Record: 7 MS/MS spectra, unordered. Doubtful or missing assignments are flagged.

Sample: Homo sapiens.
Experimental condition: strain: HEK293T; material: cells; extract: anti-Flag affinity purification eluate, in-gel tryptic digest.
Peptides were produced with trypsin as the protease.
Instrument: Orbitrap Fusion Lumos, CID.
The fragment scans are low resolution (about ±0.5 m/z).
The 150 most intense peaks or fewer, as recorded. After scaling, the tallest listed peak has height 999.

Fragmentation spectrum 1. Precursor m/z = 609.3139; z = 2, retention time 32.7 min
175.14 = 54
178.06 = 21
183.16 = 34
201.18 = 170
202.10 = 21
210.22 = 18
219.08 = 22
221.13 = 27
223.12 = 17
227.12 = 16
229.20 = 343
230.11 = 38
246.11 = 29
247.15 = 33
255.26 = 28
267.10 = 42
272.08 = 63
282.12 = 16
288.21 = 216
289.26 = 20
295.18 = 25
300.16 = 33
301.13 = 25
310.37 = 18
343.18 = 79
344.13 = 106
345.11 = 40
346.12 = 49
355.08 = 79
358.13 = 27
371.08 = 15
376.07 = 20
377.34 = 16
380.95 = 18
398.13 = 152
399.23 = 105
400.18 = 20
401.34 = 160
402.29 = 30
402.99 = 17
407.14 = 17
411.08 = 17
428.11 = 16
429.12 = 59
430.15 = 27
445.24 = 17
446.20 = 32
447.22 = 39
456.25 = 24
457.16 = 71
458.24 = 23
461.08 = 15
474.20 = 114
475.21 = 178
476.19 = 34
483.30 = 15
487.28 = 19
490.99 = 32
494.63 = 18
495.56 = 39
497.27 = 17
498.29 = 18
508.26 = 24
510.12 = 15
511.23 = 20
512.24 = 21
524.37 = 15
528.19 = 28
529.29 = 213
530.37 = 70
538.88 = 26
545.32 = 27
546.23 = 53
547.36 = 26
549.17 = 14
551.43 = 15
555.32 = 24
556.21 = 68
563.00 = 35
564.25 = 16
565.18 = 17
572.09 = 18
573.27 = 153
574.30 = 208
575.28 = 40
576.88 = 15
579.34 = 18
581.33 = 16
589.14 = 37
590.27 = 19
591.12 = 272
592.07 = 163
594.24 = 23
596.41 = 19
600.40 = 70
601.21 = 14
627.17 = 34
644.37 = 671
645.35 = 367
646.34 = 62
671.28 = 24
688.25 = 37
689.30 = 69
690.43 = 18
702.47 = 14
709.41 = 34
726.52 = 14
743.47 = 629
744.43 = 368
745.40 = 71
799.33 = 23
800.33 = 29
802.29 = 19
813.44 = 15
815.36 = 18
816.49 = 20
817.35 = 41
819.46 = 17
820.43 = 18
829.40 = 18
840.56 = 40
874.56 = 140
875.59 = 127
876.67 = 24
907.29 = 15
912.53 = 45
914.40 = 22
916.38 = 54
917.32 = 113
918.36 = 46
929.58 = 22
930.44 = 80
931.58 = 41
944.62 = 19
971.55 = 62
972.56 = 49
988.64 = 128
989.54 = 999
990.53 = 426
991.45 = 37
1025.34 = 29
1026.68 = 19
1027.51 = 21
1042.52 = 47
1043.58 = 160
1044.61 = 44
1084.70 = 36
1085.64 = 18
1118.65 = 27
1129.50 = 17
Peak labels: {"175.14": "y1 +R", "288.21": "y2 +L", "401.34": "y3 +L", "529.29": "y4 +Q", "644.37": "y5 +D", "743.47": "y6 +V", "874.56": "y7 +M", "989.54": "y8 +N[Deamidated]", "1118.65": "y9 +E", "229.20": "b2 +VE", "344.13": "b3 +N[Deamidated]", "475.21": "b4 +M", "574.30": "b5 +V", "689.30": "b6 +D", "817.35": "b7 +Q", "930.44": "b8 +L", "1043.58": "b9 +L", "971.55": "y8-H2O", "457.16": "b4-H2O", "556.21": "b5-H2O", "671.28": "b6-H2O", "799.33": "b7-H2O", "800.33": "b7-NH3", "912.53": "b8-H2O", "201.18": "a2", "447.22": "a4", "402.29": "y3 13C", "476.19": "b4 13C", "530.37": "y4 13C", "575.28": "b5 13C", "645.35": "y5 13C", "690.43": "b6 13C", "744.43": "y6 13C", "931.58": "b8 13C", "990.53": "y8 13C", "1044.61": "b9 13C"}
Ranked matches:
1) VEN[Deamidated]MVDQLLR (75%)
2) VENMVDQ[Deamidated]LLR (20%)
Too few site-determining ions to place the modification firmly.
Protein: Isoleucine--tRNA ligase, cytoplasmic (IARS1, P41252)

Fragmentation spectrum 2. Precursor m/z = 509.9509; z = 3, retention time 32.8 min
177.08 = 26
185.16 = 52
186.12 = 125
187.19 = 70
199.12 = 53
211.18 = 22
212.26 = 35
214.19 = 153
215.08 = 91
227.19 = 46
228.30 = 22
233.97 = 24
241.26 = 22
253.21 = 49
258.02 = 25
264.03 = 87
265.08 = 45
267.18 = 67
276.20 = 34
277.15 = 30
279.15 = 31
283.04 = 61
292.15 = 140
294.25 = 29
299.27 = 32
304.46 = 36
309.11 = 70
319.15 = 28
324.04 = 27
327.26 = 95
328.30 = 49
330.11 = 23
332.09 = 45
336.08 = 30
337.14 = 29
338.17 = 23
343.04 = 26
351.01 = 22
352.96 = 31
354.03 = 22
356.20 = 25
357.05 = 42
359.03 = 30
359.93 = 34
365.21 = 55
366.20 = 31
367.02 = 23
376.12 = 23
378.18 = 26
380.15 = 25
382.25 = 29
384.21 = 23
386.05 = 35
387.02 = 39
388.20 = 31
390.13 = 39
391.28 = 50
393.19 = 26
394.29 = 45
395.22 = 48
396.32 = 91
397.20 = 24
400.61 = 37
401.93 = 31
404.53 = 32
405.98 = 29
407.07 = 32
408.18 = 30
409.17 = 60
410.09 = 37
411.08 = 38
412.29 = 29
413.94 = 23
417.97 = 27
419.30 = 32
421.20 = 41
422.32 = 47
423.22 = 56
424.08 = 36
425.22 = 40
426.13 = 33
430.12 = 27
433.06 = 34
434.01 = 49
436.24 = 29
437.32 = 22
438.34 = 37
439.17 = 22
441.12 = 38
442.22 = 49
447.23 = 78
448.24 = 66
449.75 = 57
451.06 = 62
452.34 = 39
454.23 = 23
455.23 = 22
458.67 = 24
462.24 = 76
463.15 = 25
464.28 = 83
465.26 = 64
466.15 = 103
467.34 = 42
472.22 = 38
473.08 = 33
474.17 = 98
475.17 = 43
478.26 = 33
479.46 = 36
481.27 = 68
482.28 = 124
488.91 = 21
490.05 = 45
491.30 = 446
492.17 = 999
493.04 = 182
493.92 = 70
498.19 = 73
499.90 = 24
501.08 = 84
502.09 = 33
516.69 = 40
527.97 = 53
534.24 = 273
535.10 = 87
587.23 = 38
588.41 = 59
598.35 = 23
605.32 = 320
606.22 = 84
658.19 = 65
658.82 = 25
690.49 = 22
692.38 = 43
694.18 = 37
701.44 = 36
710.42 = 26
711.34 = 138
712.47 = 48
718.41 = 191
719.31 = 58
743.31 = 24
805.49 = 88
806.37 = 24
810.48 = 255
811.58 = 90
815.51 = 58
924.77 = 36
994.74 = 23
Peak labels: {"447.23": "y4", "534.24": "y5 +S", "605.32": "y6 +A", "718.41": "y7 +L", "466.15": "y9^2+ +LV", "214.19": "b2 +NV", "327.26": "b3 +I", "598.35": "b6 +VN[Deamidated]G", "711.34": "b7 +L", "810.48": "b8 +V", "186.12": "a2", "535.10": "y5 13C", "606.22": "y6 13C", "712.47": "b7 13C", "719.31": "y7 13C", "811.58": "b8 13C"}
Ranked matches:
1) NVIVN[Deamidated]GLVLASDGQK (95%)
Calculated mass: 1526.8304 Da | Share of listed intensity explained: 23% | Protein: Isoleucine--tRNA ligase, cytoplasmic (IARS1, P41252)

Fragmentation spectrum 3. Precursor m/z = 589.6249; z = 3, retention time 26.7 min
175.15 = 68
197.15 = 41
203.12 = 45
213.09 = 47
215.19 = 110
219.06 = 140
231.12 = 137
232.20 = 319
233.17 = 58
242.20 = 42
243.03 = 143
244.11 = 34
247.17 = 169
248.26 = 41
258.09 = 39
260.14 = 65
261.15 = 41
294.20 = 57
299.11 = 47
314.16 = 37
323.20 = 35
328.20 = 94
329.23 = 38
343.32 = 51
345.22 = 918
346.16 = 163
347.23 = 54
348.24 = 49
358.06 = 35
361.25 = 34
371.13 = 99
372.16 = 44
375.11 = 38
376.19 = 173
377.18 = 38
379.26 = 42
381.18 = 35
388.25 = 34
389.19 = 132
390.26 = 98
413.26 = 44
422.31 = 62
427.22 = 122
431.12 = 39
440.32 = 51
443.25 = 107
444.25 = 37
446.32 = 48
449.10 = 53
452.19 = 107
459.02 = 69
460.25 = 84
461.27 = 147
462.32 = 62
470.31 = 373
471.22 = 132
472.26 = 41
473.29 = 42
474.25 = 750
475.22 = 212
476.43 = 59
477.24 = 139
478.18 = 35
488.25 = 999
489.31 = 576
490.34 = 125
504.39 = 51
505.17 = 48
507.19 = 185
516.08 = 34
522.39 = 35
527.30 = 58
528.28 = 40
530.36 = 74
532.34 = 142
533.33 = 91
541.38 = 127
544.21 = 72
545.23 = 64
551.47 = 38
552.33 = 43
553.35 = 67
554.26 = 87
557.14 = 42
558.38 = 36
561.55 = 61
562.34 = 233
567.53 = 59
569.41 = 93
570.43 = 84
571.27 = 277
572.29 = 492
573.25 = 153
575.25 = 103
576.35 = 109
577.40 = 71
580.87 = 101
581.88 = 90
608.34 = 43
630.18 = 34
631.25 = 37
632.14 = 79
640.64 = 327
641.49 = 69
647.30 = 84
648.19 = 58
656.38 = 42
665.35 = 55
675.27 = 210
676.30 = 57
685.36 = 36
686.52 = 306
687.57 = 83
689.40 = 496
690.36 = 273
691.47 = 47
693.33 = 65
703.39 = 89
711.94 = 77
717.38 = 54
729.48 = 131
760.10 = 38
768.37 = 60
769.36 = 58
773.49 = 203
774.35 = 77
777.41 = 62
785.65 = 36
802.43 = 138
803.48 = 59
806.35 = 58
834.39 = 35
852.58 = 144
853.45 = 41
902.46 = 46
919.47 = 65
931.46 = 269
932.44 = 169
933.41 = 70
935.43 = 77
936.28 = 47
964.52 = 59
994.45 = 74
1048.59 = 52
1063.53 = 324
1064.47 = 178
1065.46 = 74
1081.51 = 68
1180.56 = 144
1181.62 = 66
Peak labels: {"175.15": "y1 +R", "232.20": "y2 +G", "345.22": "y3 +L", "474.25": "y4 +E", "686.52": "y6 +VI", "773.49": "y7 +S", "640.64": "y11^2+", "231.12": "b2 +TE", "389.19": "b4 +SA", "488.25": "b5 +V", "575.25": "b6 +S", "703.39": "b7 +Q", "994.45": "b9 +M[Dioxidation]Q", "1081.51": "b10 +S", "541.38": "b10^2+", "1180.56": "b11 +V", "647.30": "b12^2+ +I", "328.20": "y3-NH3", "213.09": "b2-H2O", "371.13": "b4-H2O", "470.31": "b5-H2O", "685.36": "b7-H2O", "532.34": "b10-H2O^2+", "203.12": "a2", "460.25": "a5", "471.22": "b5-H2O 13C", "475.22": "y4 13C", "687.57": "y6 13C", "774.35": "y7 13C", "1181.62": "b11 13C"}
Ranked matches:
1) TESAVSQM[Dioxidation]QSVIELGR (85%)
Calculated mass: 1765.8516 Da | Share of listed intensity explained: 37% | Protein: Isoleucine--tRNA ligase, cytoplasmic (IARS1, P41252)

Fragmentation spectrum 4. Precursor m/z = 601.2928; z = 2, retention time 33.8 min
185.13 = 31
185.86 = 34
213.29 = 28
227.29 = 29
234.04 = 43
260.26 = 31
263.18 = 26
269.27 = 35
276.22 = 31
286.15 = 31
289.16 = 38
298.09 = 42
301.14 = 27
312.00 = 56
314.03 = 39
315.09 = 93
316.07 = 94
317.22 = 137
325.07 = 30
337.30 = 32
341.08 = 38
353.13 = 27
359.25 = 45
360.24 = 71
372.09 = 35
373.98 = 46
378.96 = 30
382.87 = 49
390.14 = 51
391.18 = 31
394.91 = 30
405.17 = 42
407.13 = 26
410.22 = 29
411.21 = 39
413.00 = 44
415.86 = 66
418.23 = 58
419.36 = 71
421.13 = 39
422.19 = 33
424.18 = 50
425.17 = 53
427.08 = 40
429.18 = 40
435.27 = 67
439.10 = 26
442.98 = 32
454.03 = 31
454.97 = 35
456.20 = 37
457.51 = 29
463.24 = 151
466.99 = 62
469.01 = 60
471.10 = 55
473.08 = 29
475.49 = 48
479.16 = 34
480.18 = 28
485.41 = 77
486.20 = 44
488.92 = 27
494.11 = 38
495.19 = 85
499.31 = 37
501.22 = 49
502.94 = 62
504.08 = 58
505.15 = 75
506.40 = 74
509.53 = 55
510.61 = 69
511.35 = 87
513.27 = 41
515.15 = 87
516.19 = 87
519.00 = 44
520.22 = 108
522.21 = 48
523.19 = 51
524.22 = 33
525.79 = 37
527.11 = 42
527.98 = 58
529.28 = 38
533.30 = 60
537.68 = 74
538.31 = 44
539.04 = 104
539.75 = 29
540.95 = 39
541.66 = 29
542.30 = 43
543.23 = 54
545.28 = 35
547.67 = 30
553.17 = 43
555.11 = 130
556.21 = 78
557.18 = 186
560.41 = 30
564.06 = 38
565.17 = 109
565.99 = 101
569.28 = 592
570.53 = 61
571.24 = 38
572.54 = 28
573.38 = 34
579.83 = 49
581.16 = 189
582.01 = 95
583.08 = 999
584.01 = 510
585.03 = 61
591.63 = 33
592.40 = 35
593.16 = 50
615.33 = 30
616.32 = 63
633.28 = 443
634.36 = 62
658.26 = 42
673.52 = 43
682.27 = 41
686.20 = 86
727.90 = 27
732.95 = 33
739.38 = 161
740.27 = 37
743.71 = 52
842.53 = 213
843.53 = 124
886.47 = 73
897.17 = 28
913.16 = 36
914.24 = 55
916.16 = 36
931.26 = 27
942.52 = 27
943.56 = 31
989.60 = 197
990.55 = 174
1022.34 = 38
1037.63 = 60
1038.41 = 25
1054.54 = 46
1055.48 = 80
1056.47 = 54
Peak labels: {"260.26": "y2 +LK", "317.22": "y3 +G", "418.23": "y4 +T", "569.28": "y5 +C[Trioxidation]", "739.38": "y7 +GL", "886.47": "y8 +F", "316.07": "b3 +LSD", "463.24": "b4 +F", "520.22": "b5 +G", "633.28": "b6 +L", "1055.48": "b10", "298.09": "b3-H2O", "615.33": "b6-H2O", "634.36": "b6 13C", "740.27": "y7 13C", "1056.47": "b10 13C"}
Ranked matches:
1) LSDFGLC[Trioxidation]TGLK (90%)
Calculated mass: 1200.5696 Da | Share of listed intensity explained: 20%

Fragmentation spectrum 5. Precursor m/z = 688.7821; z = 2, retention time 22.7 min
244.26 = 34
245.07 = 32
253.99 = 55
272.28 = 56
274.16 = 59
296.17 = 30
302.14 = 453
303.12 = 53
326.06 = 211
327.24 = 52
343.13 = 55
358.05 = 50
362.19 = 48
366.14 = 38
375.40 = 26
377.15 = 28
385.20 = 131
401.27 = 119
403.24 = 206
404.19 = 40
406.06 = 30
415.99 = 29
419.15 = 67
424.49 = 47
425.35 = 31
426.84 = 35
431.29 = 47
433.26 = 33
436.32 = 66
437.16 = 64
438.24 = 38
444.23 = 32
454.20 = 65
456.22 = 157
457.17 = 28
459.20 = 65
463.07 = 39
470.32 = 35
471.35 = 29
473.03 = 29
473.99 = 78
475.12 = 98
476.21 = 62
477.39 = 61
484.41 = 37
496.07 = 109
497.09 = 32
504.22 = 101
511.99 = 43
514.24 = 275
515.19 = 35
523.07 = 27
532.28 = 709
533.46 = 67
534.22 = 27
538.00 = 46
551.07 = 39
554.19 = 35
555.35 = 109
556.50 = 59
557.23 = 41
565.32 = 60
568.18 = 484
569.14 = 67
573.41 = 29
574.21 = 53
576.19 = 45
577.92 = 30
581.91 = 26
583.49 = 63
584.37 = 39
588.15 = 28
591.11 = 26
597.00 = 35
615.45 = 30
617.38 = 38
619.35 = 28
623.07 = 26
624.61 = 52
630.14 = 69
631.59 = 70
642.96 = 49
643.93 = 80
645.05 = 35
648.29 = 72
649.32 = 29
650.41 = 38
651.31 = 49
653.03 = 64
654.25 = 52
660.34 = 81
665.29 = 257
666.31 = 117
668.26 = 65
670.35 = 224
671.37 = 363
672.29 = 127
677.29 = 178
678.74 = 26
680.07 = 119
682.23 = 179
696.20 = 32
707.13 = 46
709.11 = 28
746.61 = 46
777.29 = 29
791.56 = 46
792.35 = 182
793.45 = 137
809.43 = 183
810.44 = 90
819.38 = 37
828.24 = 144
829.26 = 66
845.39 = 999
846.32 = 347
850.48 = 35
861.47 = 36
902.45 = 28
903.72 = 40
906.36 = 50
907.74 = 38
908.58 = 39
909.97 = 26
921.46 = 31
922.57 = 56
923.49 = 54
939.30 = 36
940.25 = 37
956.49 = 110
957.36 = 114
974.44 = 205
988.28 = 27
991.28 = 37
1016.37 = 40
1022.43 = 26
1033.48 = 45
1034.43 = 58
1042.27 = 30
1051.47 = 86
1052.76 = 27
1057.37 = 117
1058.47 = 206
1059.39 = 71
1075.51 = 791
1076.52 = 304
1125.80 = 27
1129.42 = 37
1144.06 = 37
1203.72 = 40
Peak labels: {"326.06": "y2 +C[Trioxidation]R", "454.20": "y3 +Q", "568.18": "y4 +N", "682.23": "y5 +N", "845.39": "y6 +Y", "974.44": "y7 +E", "1075.51": "y8 +T", "302.14": "b3 +MGI", "403.24": "b4 +T", "532.28": "b5 +E", "809.43": "b7 +YN", "1051.47": "b9 +NQ", "665.29": "y5-NH3", "828.24": "y6-NH3", "957.36": "y7-NH3", "1057.37": "y8-H2O", "1058.47": "y8-NH3", "385.20": "b4-H2O", "514.24": "b5-H2O", "677.29": "b6-H2O", "792.35": "b7-NH3", "906.36": "b8-NH3", "1033.48": "b9-H2O", "1034.43": "b9-NH3", "274.16": "a3", "680.07": "precursor-H2O^2+", "404.19": "b4 13C", "515.19": "b5-H2O 13C", "533.46": "b5 13C", "569.14": "y4 13C", "666.31": "y5-NH3 13C", "810.44": "b7 13C", "829.26": "y6-NH3 13C", "846.32": "y6 13C", "1059.39": "y8-NH3 13C", "1076.52": "y8 13C"}
Ranked matches:
1) MGITEYNNQC[Trioxidation]R (90%)
Calculated mass: 1375.5496 Da | Share of listed intensity explained: 56% | Protein: Isoleucine--tRNA ligase, cytoplasmic (IARS1, P41252)

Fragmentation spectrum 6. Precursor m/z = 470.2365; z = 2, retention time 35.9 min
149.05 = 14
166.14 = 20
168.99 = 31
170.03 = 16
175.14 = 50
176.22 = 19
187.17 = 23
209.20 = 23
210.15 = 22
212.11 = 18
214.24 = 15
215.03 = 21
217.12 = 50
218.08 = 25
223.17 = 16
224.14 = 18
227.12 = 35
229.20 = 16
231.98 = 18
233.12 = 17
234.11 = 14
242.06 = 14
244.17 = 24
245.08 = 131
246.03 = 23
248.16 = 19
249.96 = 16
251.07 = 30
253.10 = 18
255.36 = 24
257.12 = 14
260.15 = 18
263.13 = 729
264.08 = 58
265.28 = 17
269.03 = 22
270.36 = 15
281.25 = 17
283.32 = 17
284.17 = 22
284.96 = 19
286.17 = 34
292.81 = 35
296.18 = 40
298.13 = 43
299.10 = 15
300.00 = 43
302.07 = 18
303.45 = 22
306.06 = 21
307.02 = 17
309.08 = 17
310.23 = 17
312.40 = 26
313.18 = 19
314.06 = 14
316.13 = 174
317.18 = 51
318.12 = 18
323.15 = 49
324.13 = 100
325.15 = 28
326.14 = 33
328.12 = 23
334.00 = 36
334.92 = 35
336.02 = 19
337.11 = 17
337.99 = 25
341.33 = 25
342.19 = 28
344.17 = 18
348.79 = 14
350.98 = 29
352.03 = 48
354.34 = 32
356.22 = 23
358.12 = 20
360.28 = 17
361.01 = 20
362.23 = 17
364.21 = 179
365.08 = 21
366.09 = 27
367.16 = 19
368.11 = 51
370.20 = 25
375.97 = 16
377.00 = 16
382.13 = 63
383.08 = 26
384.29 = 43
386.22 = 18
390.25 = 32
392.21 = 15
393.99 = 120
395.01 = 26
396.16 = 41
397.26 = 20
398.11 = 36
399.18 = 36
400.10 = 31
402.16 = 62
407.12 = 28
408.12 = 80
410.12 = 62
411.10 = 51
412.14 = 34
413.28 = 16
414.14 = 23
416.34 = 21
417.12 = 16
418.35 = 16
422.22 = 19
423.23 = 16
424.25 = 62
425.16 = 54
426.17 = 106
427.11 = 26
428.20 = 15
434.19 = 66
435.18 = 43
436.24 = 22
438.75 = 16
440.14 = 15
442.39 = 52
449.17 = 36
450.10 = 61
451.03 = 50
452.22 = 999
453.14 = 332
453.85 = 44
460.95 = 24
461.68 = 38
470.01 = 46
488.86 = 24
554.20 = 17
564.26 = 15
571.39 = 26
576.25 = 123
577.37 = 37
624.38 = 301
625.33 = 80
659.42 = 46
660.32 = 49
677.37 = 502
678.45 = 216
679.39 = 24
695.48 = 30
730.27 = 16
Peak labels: {"166.14": "y1 +F", "263.13": "y2 +P", "364.21": "y3 +T", "624.38": "y5 +PY", "245.08": "b2 +LM", "316.13": "b3 +A", "576.25": "b5 +PY", "677.37": "b6 +T", "227.12": "b2-H2O", "298.13": "b3-H2O", "217.12": "a2", "365.08": "y3 13C", "577.37": "b5 13C", "625.33": "y5 13C", "678.45": "b6 13C"}
Ranked matches:
1) LMAPYTPF (98%)
Calculated mass: 938.4572 Da | Share of listed intensity explained: 33% | Protein: Isoleucine--tRNA ligase, cytoplasmic (IARS1, P41252)

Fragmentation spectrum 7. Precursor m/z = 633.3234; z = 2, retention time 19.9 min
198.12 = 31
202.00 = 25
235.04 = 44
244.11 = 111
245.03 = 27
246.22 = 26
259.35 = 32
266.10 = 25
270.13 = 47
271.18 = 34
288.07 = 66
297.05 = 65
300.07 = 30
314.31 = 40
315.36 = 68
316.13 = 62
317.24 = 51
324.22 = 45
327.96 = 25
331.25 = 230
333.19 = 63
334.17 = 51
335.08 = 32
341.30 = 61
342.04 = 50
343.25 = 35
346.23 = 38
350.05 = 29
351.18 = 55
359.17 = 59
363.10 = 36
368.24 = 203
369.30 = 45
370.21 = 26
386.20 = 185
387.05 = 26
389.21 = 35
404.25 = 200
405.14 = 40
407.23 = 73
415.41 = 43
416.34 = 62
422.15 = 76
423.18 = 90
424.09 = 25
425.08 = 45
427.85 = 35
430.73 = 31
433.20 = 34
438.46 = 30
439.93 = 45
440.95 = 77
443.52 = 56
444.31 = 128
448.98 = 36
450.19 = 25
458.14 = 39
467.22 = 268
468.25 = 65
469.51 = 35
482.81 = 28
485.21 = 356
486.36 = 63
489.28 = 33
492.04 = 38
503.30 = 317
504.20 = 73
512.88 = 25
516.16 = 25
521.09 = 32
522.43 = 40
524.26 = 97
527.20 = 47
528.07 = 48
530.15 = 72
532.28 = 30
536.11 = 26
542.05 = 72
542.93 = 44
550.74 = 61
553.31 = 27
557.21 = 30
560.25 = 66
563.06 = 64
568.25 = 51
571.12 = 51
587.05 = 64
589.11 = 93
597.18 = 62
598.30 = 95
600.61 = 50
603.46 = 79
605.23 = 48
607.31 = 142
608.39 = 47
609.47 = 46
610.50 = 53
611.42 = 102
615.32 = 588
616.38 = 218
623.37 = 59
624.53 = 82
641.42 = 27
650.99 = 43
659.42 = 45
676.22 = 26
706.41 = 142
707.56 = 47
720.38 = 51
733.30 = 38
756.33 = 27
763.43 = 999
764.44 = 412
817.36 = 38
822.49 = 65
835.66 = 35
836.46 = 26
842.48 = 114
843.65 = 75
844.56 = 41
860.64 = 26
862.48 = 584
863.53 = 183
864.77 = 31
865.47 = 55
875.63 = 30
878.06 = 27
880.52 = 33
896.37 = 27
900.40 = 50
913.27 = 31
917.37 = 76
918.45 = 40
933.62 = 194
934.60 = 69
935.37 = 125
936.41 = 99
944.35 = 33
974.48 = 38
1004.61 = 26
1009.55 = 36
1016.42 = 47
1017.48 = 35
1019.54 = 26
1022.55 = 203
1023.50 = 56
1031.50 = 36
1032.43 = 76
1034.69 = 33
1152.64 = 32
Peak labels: {"244.11": "y2 +PK", "331.25": "y3 +S", "444.31": "y4 +I", "607.31": "y5 +M[Dioxidation]", "706.41": "y6 +V", "763.43": "y7 +G", "862.48": "y8 +V", "933.62": "y9 +A", "467.22": "y9^2+", "333.19": "b4", "404.25": "b5 +A", "503.30": "b6 +V", "560.25": "b7 +G", "659.42": "b8 +V", "935.37": "b10 +M[Dioxidation]I", "1022.55": "b11 +S", "386.20": "b5-H2O", "485.21": "b6-H2O", "624.53": "precursor-H2O^2+", "387.05": "b5-H2O 13C", "405.14": "b5 13C", "486.36": "b6-H2O 13C", "504.20": "b6 13C", "608.39": "y5 13C", "707.56": "y6 13C", "764.44": "y7 13C", "863.53": "y8 13C", "934.60": "y9 13C", "1023.50": "b11 13C"}
Ranked matches:
1) SGSTAVGVM[Dioxidation]ISPK (90%)
Calculated mass: 1264.6333 Da | Share of listed intensity explained: 46% | Protein: Protein phosphatase 1B (PPM1B, O75688)